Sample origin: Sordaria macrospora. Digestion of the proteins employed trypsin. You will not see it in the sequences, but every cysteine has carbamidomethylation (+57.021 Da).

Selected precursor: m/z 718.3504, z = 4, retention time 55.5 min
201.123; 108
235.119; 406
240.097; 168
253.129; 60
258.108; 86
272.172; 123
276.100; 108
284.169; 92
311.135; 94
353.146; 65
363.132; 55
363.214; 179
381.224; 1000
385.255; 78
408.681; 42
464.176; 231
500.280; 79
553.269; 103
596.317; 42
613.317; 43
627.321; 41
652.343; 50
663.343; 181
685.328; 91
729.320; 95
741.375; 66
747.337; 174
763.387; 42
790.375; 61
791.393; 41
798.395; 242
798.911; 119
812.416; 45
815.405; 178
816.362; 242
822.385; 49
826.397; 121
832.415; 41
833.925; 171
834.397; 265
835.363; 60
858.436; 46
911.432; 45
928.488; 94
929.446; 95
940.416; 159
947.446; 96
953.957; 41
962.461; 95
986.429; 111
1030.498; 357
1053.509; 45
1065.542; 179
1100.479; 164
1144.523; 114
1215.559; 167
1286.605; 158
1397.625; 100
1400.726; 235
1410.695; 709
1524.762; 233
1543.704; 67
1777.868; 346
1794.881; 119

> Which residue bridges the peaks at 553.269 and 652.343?
They sit 99.074 apart, and that matches valine (V) (residue mass 99.068).

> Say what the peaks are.
381.224	y3
1410.695	y12
235.119	internal-PH
1777.868	y16-17
798.395	y14(2+)
816.362	b8-18
1524.762	y13
464.176	b4
363.214	y3-18
1065.542	y9
815.405	y7
747.337	b7
833.925	y15(2+)
240.097	internal-EQ-18
1794.881	y16
201.123	internal-SI
276.100	internal-M(ox)Q
553.269	y5
947.446	b9
962.461	y17(2+)
729.320	b7-18
929.446	b9-18
928.488	y8
284.169	y2
258.108	internal-EQ
363.132	internal-SM(ox)Q
652.343	y6
1053.509	y19-18(2+)
613.317	internal-PSVSIE
596.317	internal-PTFHI
953.957	y17-17(2+)

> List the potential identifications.
TSM(ox)QPSVSIEQAANPTFHIYVGDPHK
Confidence: confident, 99%
Not ruled out: none

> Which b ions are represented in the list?
b4, b7 and b9.

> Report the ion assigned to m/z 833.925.
The peak at m/z 833.925 is assigned to y15(2+), which represents the last 15 residues (AANPTFHIYVGDPHK), charge 2+.